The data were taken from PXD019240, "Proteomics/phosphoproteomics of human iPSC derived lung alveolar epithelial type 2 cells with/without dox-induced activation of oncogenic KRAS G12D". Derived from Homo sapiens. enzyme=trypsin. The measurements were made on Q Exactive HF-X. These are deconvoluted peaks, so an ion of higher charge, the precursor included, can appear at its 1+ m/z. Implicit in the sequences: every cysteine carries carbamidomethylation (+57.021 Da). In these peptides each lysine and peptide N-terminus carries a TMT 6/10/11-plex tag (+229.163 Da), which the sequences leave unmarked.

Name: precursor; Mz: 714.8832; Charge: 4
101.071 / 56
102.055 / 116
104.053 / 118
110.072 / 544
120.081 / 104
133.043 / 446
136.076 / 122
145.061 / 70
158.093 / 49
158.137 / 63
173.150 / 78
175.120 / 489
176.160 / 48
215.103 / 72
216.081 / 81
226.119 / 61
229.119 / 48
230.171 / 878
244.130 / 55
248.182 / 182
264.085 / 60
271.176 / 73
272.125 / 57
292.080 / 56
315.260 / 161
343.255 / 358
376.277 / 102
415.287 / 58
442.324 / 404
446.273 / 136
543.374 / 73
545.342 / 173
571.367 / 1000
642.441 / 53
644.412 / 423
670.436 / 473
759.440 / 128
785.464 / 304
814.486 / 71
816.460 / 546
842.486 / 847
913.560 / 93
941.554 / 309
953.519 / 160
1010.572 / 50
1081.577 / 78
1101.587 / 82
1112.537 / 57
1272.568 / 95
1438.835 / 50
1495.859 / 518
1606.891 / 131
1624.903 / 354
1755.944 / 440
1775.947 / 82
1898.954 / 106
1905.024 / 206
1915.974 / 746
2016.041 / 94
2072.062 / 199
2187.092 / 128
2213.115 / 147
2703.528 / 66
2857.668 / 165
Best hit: IVEVN[+0.9840]GVCMEGKQHGDVVSAIR
Estimated probability: 99%
Competing matches: -
PTMs: deamidation on N5; Elemental formula: C116[13C]8H208N32[15N]2O38S2; Error: -0.1 ppm; Bonds covered: 19 of 21; Source protein: Na(+)/H(+) exchange regulatory cofactor NHE-RF1 (NHERF1, O14745); Observed mass: 2855.504 Da; Order not shown by the fragments: S19-I21
Ions assigned: 571.367 (b(3)), 230.171 (intact tag), 842.486 (b(6)), 1915.974 (y(15)), 816.460 (y(8)), 110.072 (imm H), 1495.859 (y(12)), 175.120 (y(1)), 670.436 (b(4)), 133.043 (imm C(cam)), 1755.944 (y(14)), 644.412 (y(6)), 442.324 (b(2)), 343.255 (b(1)), 1624.903 (y(13)), 941.554 (b(7)), 785.464 (b(5)), 2072.062 (y(17)), 545.342 (y(5)), 315.260 (a(1)), 953.519 (y(9)), 2213.115 (b(16)), 446.273 (y(4)), 1606.891 (y(13)-H2O), 2187.092 (y(18)), 759.440 (y(7)), 104.053 (imm M), 102.055 (imm E), 1898.954 (y(15)-NH3), 913.560 (a(7)), 1775.947 (b(12)), 1101.587 (b(8)), 1081.577 (y(10)), 271.176 (y(2)-NH3), 543.374 (a(3)), 215.103 (int. VN[+0.9840]), 814.486 (a(6)), 264.085 (int. CM-CO), 415.287 (int. GK), 272.125 (int. VN[+0.9840]G), 101.071 (imm Q), 292.080 (int. CM), 642.441 (a(4)), 1438.835 (y(11)), 158.093 (y(1)-NH3), 229.119 (int. VE)